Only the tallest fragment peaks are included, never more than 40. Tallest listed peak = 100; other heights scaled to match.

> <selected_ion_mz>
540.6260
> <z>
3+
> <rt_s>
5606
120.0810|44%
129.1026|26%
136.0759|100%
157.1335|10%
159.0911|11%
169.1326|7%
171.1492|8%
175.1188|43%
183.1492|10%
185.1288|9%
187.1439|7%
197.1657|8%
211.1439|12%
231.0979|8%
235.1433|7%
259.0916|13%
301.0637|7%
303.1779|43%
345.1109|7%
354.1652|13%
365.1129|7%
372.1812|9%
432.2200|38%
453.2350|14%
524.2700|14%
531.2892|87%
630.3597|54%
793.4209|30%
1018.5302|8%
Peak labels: y1 at 175.1188, y2 at 303.1779, y3 at 432.2200, y4 at 531.2892, y5 at 630.3597, y6 at 793.4209, b2 at 259.0916, b3 at 372.1812, b3-H2O at 354.1652, b4-H2O at 453.2350, b5-H2O at 524.2700, a2 at 231.0979, int AL-CO at 157.1335, int AL at 185.1288, immonium Y at 136.0759
Call: EELVALATYVVEQR, confident, 99%
Modifications: none
Calculated monoisotopic mass: 1618.8566 Da
Precursor error: -0.3 ppm
Intensity explained: 74%
Bonds covered: 8 of 13
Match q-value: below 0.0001
Protein: S-adenosyl-L-methionine: L-methionine S-methyltransferase (MXAN_1123, Q1DD90)
Residues: 792-805
Species: Myxococcus xanthus

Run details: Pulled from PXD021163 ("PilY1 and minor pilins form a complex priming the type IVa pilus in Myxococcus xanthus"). organism=Myxococcus xanthus DK 1622. Sample details: strain: DK1622 derivative. Enzyme: trypsin. Spectra were acquired on Q Exactive.